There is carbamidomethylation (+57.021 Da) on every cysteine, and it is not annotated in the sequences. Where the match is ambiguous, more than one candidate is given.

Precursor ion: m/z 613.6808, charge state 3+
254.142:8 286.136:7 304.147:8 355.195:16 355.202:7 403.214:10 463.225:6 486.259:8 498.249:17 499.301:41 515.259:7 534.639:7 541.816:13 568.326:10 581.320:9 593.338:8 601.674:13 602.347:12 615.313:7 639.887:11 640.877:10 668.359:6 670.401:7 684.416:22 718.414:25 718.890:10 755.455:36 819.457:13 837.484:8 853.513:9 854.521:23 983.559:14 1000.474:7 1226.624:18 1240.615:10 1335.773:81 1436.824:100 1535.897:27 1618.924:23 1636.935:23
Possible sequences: {"TTTVTGPVVEVAGKPQVR": "99%"}
PTMs: none | Calculated mass: 1838.0262 Da | Precursor error: -3.0 ppm | Bond coverage: 11 of 17 | Protein: Cell division protein DipM (dipM, A0A0H3C9Q9) | Species: Caulobacter vibrioides | Measured neutral mass: 1838.021 Da | Specificity: one end was not made by the enzyme | Stretches of unproven order: P7-V8, G13-K14, P15-R18
Explained peaks:
y4	499.301
y6	684.416
y7	755.455
y8	854.521
y9	983.559
y10++	541.816
y12++	639.887
y13	1335.773
y14	1436.824
y15	1535.897
y16	1636.935
b3	304.147
b4	403.214
y8-NH3	837.484
y16-H2O	1618.924
b3-H2O	286.136
b5-H2O	486.259
int. VTGP	355.195

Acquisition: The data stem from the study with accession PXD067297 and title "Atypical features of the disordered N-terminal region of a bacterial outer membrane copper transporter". Organism of origin: Caulobacter vibrioides NA1000. Experimental condition: strain: NA1000; medium: PYE. The digestion used trypsin. Measured on timsTOF Pro.